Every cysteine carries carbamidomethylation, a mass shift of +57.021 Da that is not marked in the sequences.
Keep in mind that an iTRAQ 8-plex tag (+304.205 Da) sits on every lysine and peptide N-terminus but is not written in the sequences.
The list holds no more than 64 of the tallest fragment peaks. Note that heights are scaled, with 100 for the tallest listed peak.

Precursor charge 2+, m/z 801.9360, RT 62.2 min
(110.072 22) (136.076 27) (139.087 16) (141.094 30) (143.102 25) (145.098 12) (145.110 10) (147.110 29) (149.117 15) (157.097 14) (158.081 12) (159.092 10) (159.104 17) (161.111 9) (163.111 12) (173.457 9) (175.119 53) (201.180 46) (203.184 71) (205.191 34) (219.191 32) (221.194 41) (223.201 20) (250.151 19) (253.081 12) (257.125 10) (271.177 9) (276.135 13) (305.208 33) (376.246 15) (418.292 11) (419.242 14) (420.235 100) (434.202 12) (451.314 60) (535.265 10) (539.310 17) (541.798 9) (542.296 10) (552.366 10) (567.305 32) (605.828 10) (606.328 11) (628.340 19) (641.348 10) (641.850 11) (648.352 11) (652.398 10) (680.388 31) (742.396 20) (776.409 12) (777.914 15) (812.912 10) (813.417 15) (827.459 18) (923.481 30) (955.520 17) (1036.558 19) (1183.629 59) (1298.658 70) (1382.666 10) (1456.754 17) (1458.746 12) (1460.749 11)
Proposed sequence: DFLFQQTMLR
Probability correct: 0.99
Mods: only the fixed ones; Calculated monoisotopic mass: 1601.8543 Da; Precursor error: +2.0 ppm; Intensity explained: 36%; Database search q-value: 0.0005; Protein: Lactoylglutathione lyase (GLO1, A0A0B8RTN5); Location: 29-38; Taxon: Sus scrofa; Observed mass: 1601.857 Da; Residues whose order the peaks leave open: Q6-T7, M8-L9
Explained peaks:
(110.072 22)[?] (136.076 27)[?] (139.087 16)[?] (141.094 30)[?] (143.102 25)[?] (145.098 12)[?] (145.110 10)[?] (147.110 29)[?] (149.117 15)[?] (157.097 14)[?] (158.081 12)[?] (159.092 10)[?] (159.104 17)[?] (161.111 9)[?] (163.111 12)[?] (173.457 9)[?] (175.119 53)[y1] (201.180 46)[?] (203.184 71)[?] (205.191 34)[?] (219.191 32)[?] (221.194 41)[?] (223.201 20)[?] (250.151 19)[?] (253.081 12)[?] (257.125 10)[?] (271.177 9)[y2-NH3] (276.135 13)[?] (305.208 33)[?] (376.246 15)[?] (418.292 11)[?] (419.242 14)[y3] (420.235 100)[b1] (434.202 12)[?] (451.314 60)[?] (535.265 10)[?] (539.310 17)[a2] (541.798 9)[?] (542.296 10)[?] (552.366 10)[?] (567.305 32)[b2] (605.828 10)[?] (606.328 11)[?] (628.340 19)[?] (641.348 10)[?] (641.850 11)[?] (648.352 11)[y5] (652.398 10)[a3] (680.388 31)[b3] (742.396 20)[?] (776.409 12)[y6] (777.914 15)[?] (812.912 10)[?] (813.417 15)[?] (827.459 18)[b4] (923.481 30)[y7] (955.520 17)[b5] (1036.558 19)[y8] (1183.629 59)[y9] (1298.658 70)[b8-NH3] (1382.666 10)[?] (1456.754 17)[?] (1458.746 12)[?] (1460.749 11)[?]

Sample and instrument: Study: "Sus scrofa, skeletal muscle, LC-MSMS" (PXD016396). The sample was sourced from Sus scrofa domesticus. Conditions of this sample: run type: fraction series; strain: Duroc x Landrace x Large White crossbred; material: longissimus dorsi skeletal muscle; multiplexed diets: control (1.31% lysine), lysine deficiency (0.83% lysine), lysine rescue, pooled reference; fraction: 10. Digestion of the proteins employed trypsin. Instrument: Orbitrap Fusion (fragmentation by HCD).